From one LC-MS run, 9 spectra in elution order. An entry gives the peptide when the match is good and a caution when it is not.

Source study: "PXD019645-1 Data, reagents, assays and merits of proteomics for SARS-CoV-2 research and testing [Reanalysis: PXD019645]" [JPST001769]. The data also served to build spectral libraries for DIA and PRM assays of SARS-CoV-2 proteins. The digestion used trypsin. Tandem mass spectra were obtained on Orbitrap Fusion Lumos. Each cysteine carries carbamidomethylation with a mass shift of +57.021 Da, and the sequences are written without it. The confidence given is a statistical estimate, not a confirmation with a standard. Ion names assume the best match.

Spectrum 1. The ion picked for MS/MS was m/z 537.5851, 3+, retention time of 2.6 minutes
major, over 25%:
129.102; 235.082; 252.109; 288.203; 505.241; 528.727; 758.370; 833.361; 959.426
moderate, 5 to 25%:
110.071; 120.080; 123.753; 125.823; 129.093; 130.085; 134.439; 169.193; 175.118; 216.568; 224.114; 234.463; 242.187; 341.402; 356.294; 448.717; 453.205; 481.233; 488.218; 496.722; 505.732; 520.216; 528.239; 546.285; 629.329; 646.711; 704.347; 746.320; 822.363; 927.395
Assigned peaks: none
Possible sequences: not identified
Measured neutral mass: 1609.733 Da

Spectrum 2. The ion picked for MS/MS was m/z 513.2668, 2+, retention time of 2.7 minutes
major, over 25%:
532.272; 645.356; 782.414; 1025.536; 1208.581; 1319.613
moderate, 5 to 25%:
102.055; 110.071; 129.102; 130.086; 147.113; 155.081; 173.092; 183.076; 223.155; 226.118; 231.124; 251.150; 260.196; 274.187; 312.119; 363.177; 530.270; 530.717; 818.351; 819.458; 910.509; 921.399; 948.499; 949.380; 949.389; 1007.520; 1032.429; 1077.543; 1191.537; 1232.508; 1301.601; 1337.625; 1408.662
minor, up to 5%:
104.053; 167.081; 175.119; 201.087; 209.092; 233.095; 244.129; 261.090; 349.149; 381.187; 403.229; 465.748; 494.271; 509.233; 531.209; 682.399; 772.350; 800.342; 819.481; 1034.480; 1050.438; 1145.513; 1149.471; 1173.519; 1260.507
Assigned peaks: 110.071 is immonium H; 155.081 is b2-H2O; 173.092 is b2; 175.119 is y1; 226.118 is b3-H2O; 244.129 is b3; 363.177 is b4-H2O; 381.187 is b4
Possible sequences:
#1 TAAHVNAWR | 0.60
Measured neutral mass: 1024.519 Da

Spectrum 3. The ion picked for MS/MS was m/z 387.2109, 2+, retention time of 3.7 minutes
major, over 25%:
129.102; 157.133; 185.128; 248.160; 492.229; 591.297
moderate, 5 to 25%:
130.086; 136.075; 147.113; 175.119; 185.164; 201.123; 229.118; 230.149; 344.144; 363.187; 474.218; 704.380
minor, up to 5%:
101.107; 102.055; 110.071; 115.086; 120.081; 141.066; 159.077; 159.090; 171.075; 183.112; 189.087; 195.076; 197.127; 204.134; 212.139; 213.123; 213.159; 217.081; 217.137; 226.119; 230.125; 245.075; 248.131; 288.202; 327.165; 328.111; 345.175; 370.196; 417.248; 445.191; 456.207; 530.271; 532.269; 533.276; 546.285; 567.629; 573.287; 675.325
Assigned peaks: none
Possible sequences: no confident match
Measured neutral mass: 772.407 Da

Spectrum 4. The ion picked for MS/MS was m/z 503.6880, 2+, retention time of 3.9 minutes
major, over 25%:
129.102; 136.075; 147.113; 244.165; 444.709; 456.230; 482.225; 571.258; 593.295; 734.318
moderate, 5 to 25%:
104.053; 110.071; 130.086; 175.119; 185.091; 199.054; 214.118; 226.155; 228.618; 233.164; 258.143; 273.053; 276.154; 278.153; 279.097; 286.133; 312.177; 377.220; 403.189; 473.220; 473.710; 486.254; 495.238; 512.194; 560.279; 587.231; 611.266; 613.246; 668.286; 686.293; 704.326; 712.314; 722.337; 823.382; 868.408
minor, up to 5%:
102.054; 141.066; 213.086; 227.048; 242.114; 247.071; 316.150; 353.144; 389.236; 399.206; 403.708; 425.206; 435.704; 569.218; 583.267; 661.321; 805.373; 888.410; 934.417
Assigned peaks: none
Possible sequences: no reliable match
Measured neutral mass: 1005.361 Da

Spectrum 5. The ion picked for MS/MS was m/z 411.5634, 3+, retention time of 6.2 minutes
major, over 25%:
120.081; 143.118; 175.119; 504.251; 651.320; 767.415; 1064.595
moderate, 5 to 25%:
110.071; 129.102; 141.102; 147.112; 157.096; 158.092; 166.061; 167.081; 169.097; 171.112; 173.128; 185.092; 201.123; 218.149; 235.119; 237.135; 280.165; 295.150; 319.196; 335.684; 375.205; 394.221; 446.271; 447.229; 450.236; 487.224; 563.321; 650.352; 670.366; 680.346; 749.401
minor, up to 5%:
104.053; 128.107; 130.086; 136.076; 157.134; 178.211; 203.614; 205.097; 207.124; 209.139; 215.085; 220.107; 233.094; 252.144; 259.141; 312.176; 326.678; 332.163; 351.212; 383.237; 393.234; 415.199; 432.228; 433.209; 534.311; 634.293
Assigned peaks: 110.071 is immonium H; 141.102 is a2; 158.092 is y1-NH3; 169.097 is b2; 175.119 is y1; 326.678 is y6-H2O++; 335.684 is y6++; 375.205 is y7-H2O++; 446.271 is y4; 563.321 is b6; 670.366 is y6; 749.401 is y7-H2O; 767.415 is y7; 1064.595 is y10
Possible sequences:
#1 APPSLPHSASLR | 0.60
Measured neutral mass: 1231.668 Da

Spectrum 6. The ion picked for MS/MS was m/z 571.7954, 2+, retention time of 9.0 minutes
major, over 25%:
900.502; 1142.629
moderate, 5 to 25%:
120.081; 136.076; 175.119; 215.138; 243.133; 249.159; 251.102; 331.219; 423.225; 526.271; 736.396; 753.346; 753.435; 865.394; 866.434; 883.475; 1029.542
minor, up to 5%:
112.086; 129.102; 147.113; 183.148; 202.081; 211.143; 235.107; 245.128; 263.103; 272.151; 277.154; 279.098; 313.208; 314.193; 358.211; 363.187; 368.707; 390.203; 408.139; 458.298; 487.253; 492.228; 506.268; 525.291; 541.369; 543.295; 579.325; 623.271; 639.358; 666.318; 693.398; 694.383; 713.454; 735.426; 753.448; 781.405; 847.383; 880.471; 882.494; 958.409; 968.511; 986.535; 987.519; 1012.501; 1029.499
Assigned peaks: none
Possible sequences: unknown
Measured neutral mass: 1141.576 Da
A peptide near this m/z would explain some peaks: IEFPLPDRR, 2+, precursor 571.82. Ions: 175.119 is y1; 243.133 is b2; 331.219 is y2; 390.203 is b3; 487.253 is b4; 753.435 is y6; 900.502 is y7; 1029.542 is y8

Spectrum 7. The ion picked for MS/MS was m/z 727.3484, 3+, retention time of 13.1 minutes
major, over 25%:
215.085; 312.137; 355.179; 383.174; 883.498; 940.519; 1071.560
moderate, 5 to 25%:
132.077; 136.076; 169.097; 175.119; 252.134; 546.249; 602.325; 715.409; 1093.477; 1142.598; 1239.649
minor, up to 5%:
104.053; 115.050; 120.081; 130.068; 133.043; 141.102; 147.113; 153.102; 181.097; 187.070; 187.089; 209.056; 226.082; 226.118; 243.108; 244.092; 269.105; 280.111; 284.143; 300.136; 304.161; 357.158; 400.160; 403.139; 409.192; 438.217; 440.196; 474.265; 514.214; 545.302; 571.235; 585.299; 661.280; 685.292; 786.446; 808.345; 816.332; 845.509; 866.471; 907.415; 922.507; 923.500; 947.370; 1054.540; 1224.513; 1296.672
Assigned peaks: none
Possible sequences: unidentified
Measured neutral mass: 2179.023 Da
A peptide near this m/z would explain some peaks: NQCFGGEYMGEVFDHMMK, 3+, precursor 727.30. Ions: 147.113 is y1; 243.108 is b2; 403.139 is b3; 409.192 is y3; 546.249 is y4; 661.280 is y5; 808.345 is y6; 907.415 is y7; 1093.477 is y9; 1224.513 is y10

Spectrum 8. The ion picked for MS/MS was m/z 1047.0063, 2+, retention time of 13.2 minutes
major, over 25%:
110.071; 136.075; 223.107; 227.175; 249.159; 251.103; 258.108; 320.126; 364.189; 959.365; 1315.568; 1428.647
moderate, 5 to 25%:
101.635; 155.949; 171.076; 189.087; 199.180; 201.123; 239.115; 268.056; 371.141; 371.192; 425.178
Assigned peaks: none
Possible sequences: unidentified
Measured neutral mass: 2091.998 Da

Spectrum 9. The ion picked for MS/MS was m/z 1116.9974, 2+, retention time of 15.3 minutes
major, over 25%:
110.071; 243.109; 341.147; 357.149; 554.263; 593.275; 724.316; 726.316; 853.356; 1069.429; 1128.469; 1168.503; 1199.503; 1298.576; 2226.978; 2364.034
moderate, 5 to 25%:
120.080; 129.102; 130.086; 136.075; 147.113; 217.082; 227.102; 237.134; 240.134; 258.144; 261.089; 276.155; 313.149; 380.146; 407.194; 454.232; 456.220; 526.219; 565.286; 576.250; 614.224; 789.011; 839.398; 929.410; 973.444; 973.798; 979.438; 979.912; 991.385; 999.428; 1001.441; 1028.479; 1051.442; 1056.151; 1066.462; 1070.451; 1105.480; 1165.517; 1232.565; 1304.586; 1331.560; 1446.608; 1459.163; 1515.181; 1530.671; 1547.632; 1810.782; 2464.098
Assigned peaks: none
Possible sequences: unknown
Measured neutral mass: 2231.980 Da